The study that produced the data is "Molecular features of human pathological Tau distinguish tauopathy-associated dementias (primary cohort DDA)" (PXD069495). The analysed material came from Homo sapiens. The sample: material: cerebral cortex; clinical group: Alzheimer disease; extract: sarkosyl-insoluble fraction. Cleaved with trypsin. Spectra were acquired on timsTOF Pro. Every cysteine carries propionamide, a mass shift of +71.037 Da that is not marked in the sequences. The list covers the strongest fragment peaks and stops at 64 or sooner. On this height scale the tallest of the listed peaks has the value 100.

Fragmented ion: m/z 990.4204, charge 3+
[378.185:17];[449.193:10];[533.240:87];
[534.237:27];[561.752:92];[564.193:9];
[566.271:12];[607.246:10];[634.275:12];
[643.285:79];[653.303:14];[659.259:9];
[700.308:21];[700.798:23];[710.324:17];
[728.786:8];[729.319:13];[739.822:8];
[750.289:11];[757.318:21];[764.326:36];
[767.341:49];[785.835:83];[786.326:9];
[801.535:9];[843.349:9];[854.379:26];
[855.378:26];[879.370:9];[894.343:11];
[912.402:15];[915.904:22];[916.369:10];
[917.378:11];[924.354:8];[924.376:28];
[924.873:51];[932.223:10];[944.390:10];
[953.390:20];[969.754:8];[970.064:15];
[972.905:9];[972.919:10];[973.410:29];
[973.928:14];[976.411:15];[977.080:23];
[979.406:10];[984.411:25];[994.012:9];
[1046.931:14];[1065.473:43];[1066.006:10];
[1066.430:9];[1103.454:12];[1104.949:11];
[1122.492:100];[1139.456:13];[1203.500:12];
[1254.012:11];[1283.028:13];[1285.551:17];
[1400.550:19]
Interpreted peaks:
566.271,y6
653.303,y7
710.324,y8
767.341,y9
854.379,y10
1065.473,y13
533.240,y13^2
1122.492,y14
561.752,y14^2
1285.551,y15
643.285,y15^2
700.308,y16^2
915.904,y21^2
944.390,y22^2
972.919,y23^2
1103.454,y25^2
1254.012,y28^2
607.246,b7
764.326,b8
1139.456,b12
757.318,b16^2
785.835,b17^2
924.376,b19^2
634.275,y15-18^2
984.411,precursor-18^3
855.378,y10+i
924.873,b19^2+i
Peptide call: SGNFGGSR[+0.9840]NM[+15.9949]GGPYGGGNYGPGGSGGSGGYGGR [highly likely]
Error: +7.2 ppm | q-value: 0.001 | Species: Homo sapiens | Precursor neutral mass: 2968.239 Da | Order not shown by the fragments: S1-G5, G6-S7, N9-M10, P13-G16, P21-G23, G28-R33